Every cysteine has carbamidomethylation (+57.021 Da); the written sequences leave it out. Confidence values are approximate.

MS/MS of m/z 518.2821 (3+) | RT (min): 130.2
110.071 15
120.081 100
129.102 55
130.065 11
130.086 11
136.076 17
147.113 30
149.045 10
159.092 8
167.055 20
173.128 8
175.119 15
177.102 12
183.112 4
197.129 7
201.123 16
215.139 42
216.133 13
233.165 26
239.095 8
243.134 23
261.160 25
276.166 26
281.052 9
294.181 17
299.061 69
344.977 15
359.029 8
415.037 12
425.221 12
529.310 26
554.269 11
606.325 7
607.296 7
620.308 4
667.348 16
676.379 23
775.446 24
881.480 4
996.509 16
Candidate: LEVSKDTLLEMFK, probability 99%
PTMs: none
Elemental formula: C70H117N15O22S
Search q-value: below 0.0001
Source protein: Threonine--tRNA ligase 2, cytoplasmic (Tars3, Q8BLY2)
Peaks accounted for:
120.081 → immonium F
129.102 → y1-18
130.086 → y1-17
147.113 → y1
215.139 → a2
243.134 → b2
294.181 → y2
425.221 → y3
554.269 → y4
606.325 → y10^2
667.348 → y5
881.480 → y7
996.509 → y8

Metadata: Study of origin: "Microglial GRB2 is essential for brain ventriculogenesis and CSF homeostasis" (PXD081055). This one is from Mus musculus. Recorded for this sample: material: whole brain; genotype: wild type (Grb2 fl/fl control). Proteins were digested with trypsin. MS/MS on Q Exactive Plus, fragmentation by HCD.